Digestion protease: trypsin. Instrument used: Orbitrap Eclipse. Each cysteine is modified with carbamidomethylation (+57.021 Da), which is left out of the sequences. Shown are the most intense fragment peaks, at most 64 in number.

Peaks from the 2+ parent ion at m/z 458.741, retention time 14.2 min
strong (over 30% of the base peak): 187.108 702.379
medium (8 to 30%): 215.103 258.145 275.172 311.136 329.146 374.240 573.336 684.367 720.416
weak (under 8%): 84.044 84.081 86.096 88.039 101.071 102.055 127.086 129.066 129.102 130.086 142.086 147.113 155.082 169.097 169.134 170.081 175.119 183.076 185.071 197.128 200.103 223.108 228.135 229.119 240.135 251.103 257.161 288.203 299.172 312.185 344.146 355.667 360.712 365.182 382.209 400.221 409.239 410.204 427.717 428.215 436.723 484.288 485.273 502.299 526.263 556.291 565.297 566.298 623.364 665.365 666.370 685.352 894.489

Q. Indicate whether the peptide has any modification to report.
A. None.

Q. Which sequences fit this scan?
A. DVEAQVQK
Match confidence: confident, 99%

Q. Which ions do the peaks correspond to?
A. y1 +K 147.11 | y2 +Q 275.17 | y3 +V 374.24 | y4 +Q 502.30 | y5 +A 573.34 | y6 +E 702.38 | b2 +DV 215.10 | b3 +E 344.15 | y1-H2O 129.10 | y1-NH3 130.09 | y2-H2O 257.16 | y2-NH3 258.15 | y4-H2O 484.29 | y4-NH3 485.27 | y6-H2O 684.37 | y6-NH3 685.35 | a1 88.04 | a2 187.11 | internal-AQ 200.10 | internal-QV 228.14 | internal-VE 229.12 | internal-AQV 299.17 | internal-EAQ-H2O 311.14 | internal-EAQ 329.15 | internal-VEAQ 428.22 | immonium E-H2O 84.04 | immonium K-NH3 84.08 | immonium Q 101.07 | immonium E 102.06

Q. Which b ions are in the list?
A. b2 and b3.

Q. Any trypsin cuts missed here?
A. It has none.

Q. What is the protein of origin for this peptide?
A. FUSE-binding protein 2 / KH-type splicing regulatory protein (FUBP2, A0A125YI48), residues 180 to 187.